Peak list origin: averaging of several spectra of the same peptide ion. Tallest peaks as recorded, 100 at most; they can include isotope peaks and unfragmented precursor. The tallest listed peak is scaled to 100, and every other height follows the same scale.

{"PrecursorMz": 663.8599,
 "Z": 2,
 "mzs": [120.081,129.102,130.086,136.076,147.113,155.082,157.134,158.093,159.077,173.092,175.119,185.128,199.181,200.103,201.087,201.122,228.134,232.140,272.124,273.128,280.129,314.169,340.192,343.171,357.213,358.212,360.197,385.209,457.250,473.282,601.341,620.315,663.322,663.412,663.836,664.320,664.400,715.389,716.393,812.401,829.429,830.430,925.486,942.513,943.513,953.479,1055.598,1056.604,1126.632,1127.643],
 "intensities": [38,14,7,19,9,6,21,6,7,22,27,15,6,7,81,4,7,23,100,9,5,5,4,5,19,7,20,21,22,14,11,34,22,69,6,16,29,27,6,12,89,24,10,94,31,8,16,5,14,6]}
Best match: AEAIINNQIQGR
Estimated probability: 0.99
Modifications: none
Formula: C55H95N19O19
Share of listed intensity explained: 69%
Cleavages seen: 10 of 11
Protein match: Probable acrylyl-CoA reductase AcuI (acuI, P26646)
Species: Escherichia coli
Ions assigned:
  175.12 y1+
  232.14 y2+
  360.20 y3+
  473.28 y4+
  601.34 y5+
  715.39 y6+
  829.43 y7+
  942.51 y8+
  1055.60 y9+
  1126.63 y10+
  201.09 b2+
  272.12 b3+
  385.21 b4+
  158.09 y1-NH3+
  343.17 y3-NH3+
  812.40 y7-NH3+
  925.49 y8-NH3+
  173.09 a2+
  357.21 a4+
  157.13 int(AI-CO)
  185.13 int(AI)
  228.13 int(IN)
  314.17 int(EAI)
  273.13 b3+ isotope
  358.21 a4+ isotope
  716.39 y6+ isotope
  830.43 y7+ isotope
  943.51 y8+ isotope
  1056.60 y9+ isotope
  1127.64 y10+ isotope

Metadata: Sample from Escherichia coli. Precursor fragmentation: HCD.